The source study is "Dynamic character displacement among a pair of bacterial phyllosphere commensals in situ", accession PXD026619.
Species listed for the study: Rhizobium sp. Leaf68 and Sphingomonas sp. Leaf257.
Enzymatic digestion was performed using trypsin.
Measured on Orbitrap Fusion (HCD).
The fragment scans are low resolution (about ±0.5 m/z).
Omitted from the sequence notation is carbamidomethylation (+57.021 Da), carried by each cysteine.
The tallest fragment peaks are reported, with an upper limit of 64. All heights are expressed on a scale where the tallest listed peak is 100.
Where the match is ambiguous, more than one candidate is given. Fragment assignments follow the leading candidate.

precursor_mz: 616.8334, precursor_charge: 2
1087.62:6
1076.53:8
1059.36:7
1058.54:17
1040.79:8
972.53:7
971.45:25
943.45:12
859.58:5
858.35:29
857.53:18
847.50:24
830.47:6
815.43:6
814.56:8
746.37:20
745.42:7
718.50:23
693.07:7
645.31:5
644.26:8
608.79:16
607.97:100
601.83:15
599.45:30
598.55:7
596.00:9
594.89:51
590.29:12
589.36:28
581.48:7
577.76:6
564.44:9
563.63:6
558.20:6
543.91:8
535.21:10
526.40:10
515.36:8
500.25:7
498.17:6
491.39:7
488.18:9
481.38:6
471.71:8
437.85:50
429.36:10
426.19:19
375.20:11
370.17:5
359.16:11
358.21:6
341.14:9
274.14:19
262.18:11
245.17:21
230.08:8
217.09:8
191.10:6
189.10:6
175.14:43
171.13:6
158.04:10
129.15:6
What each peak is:
129.15 b2
158.04 y1-NH3
175.14 y1
230.08 b3
245.17 y2-NH3
262.18 y2
341.14 b4-H2O
358.21 y3-NH3
359.16 b4
375.20 y3
437.85 y7²⁺
488.18 y4
498.17 b5-NH3
515.36 b5
543.91 y9-H2O²⁺
589.36 y5
590.29 y5 M+1
607.97 precursor-H2O²⁺
644.26 b6
718.50 y6
745.42 b7
830.47 a8
857.53 y7-NH3
858.35 b8
971.45 b9
972.53 b9 M+1
1058.54 b10
1059.36 b10 M+1
1087.62 y9-NH3
Potential peptides: {"GATERETLISR": "99%"}
Formula: C50H89N17O19
Monoisotopic mass: 1231.6521 Da
Share of listed intensity explained: 57%
Bonds covered: 9 of 10
From protein: Polyribonucleotide nucleotidyltransferase (pnp, A0A147J6L8)
Precursor neutral mass: 1231.652 Da